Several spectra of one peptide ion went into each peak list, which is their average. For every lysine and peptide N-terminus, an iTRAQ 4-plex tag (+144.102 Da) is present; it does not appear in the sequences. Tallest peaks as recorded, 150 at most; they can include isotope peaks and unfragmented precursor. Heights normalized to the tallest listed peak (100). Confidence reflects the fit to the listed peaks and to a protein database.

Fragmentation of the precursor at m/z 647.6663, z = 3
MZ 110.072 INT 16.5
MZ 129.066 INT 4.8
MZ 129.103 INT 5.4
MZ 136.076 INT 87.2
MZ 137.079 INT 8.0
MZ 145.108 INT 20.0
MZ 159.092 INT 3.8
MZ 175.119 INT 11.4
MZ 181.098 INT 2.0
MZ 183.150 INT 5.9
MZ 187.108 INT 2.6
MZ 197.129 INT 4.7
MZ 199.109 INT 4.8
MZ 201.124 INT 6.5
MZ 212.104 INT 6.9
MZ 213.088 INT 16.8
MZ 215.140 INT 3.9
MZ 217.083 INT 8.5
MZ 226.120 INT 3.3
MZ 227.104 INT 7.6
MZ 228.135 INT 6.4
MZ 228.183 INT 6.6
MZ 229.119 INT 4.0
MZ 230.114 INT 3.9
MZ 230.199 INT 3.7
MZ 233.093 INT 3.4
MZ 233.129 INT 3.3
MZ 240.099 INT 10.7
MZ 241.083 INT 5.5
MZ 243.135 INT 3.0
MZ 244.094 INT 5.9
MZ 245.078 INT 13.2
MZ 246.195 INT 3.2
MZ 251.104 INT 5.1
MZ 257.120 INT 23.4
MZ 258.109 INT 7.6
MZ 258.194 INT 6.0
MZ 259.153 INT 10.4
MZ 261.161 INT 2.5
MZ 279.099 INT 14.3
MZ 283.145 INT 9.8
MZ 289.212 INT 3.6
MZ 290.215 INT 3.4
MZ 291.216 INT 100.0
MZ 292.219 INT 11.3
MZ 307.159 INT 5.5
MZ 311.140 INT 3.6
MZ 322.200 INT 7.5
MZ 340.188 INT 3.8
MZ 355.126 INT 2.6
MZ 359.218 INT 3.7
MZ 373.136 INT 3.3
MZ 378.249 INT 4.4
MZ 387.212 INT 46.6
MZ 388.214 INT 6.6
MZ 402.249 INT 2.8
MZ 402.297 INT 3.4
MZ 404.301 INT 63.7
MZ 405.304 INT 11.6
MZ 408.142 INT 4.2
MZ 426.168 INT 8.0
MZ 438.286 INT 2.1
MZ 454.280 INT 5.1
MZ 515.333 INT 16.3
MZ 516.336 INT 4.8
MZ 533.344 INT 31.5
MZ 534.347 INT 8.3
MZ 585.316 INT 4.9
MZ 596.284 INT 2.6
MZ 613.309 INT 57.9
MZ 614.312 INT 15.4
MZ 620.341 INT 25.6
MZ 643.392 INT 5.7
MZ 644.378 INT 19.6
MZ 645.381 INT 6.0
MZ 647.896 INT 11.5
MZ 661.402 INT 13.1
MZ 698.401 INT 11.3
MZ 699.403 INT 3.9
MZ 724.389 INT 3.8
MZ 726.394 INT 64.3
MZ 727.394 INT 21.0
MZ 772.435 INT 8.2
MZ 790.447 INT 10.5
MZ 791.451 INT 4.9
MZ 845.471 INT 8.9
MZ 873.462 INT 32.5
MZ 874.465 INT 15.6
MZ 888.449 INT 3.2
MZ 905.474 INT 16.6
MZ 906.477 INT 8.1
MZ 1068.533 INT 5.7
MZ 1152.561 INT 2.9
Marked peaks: 291.216 y1 +K, 404.301 y2 +L, 533.344 y3 +E, 661.402 y4 +Q, 790.447 y5 +E, 905.474 y6 +D, 1068.533 y7 +Y, 259.153 b1 +N, 387.212 b2 +Q, 613.309 b4 +PE, 726.394 b5 +L, 873.462 b6 +F, 515.333 y3-H2O, 643.392 y4-H2O, 644.378 y4-NH3, 322.200 y4-H2O++, 772.435 y5-H2O, 888.449 y6-NH3, 596.284 b4-NH3, 359.218 a2, 585.316 a4, 698.401 a5, 845.471 a6, 199.109 internal PE-CO, 215.140 internal EL-CO, 217.083 internal DE-CO, 226.120 internal QP, 227.104 internal PE, 230.114 internal EQ-CO, 240.099 internal EQ-H2O, 243.135 internal EL, 245.078 internal DE, 251.104 internal YD-CO, 258.109 internal EQ, 261.161 internal LF, 279.099 internal YD, 283.145 internal FY-CO, 311.140 internal FY, 340.188 internal PEL, 355.126 internal DEQ-H2O, 373.136 internal DEQ, 408.142 internal YDE, 426.168 internal FYD, 136.076 imm Y, 145.108 intact tag, 137.079 imm Y isotope, 292.219 y1 isotope, 388.214 b2 isotope, 405.304 y2 isotope, 516.336 y3-H2O isotope, 534.347 y3 isotope, 614.312 b4 isotope, 645.381 y4-NH3 isotope, 699.403 a5 isotope, 727.394 b5 isotope, 791.451 y5 isotope, 874.465 b6 isotope, 906.477 y6 isotope
Candidate: NQPELFYDEQELK, 99%
PTMs: only the fixed ones | Monoisotopic mass: 1939.9771 Da | Bond coverage: 11 of 12

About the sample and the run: The sample material stems from Plasmodium falciparum. Tandem mass spectra were obtained by HCD.